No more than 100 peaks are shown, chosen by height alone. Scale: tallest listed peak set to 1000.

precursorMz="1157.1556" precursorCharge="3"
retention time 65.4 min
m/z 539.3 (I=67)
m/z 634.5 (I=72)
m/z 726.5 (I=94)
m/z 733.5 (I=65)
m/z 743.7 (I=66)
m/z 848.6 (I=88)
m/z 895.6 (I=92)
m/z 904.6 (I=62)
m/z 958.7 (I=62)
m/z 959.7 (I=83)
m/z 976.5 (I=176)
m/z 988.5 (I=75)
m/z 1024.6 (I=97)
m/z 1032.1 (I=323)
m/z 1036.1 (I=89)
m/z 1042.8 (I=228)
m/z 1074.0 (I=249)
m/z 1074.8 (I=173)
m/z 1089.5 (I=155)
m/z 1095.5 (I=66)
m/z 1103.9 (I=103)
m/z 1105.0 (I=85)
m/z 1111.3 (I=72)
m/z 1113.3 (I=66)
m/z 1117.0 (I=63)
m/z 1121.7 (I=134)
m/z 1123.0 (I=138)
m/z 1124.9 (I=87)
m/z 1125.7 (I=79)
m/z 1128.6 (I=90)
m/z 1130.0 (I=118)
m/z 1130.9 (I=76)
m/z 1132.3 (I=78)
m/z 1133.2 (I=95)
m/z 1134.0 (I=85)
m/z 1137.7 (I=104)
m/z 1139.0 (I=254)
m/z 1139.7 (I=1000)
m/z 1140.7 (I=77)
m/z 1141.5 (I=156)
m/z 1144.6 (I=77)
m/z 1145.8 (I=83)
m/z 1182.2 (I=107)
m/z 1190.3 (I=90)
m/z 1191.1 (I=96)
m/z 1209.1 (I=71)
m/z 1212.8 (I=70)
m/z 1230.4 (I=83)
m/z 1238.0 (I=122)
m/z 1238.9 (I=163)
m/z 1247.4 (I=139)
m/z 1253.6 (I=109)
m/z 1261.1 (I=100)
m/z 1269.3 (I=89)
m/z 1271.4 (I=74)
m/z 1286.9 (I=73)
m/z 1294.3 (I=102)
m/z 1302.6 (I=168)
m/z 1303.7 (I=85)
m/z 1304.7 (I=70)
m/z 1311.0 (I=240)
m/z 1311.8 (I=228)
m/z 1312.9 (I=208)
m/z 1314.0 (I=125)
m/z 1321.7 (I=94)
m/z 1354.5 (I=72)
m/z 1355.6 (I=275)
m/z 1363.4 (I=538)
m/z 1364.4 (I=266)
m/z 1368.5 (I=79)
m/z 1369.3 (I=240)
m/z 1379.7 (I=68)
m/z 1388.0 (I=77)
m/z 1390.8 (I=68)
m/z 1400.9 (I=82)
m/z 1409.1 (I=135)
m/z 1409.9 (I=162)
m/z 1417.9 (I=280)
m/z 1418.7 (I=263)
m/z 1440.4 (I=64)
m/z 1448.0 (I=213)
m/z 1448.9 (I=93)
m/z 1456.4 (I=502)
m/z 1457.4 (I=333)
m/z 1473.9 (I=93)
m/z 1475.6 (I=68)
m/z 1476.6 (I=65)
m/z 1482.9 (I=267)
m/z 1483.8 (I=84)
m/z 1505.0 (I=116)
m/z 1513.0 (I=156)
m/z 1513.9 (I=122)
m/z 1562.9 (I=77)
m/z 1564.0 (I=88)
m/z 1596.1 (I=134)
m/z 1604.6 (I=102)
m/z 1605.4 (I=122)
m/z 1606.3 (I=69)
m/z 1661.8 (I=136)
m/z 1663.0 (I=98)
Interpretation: DNLTLWTSDM[Oxidation]QGDGEEQ[Deamidated]NKEALQDVEDENQ as its M+1 isotope
How sure: likely, 80%
Fragment annotation: [(539.3, "b5-18"), (733.5, "y6"), (895.6, "y15(2+)"), (976.5, "y8"), (988.5, "y17(2+)"), (1089.5, "y9"), (1139.0, "y20(2+)"), (1247.4, "b22(2+)"), (1311.0, "b23(2+)"), (1321.7, "b11"), (1354.5, "y24-18(2+)"), (1363.4, "y24(2+)"), (1368.5, "b24(2+)"), (1456.4, "y25(2+)"), (1475.6, "b13-18"), (1482.9, "b26(2+)"), (1564.0, "y27(2+)"), (1604.6, "b28(2+)"), (1661.8, "b29(2+)")]

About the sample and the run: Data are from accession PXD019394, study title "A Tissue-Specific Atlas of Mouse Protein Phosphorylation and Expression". The sample was taken from Mus musculus. Experimental condition: run type: fraction series; material: brain; extract: whole proteome, in-gel tryptic digest; fraction: 10. Protease: trypsin. Fragmentation by CID; spectra measured on LTQ Orbitrap. Expect fragment mass errors of up to 0.5 m/z.